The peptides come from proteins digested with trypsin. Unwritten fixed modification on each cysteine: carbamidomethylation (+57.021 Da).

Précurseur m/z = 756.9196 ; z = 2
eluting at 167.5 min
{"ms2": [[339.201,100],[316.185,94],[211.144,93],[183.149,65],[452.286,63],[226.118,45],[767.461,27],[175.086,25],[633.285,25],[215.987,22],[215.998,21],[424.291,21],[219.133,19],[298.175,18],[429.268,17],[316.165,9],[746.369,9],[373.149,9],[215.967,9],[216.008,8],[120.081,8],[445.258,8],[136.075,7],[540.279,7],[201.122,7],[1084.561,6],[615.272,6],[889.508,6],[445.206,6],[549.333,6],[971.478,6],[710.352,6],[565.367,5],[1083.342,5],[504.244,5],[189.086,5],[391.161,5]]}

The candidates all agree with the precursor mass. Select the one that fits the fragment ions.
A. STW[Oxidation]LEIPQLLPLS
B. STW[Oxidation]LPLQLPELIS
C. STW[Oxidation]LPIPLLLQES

STW[Oxidation]LEIPQLLPLS, option A.

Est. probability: 90%
Interpreted peaks: 219.133 y2 +LS, 316.185 y3 +P, 429.268 y4 +L, 767.461 y7 +PQL, 189.086 b2 +ST, 391.161 b3 +W[Oxidation], 504.244 b4 +L, 633.285 b5 +E, 746.369 b6 +I, 971.478 b8 +PQ, 1084.561 b9 +L, 201.122 y2-H2O, 298.175 y3-H2O, 373.149 b3-H2O, 615.272 b5-H2O, 339.201 int IPQ, 445.206 int W[Oxidation]LE, 452.286 int IPQL, 549.333 int PQLLP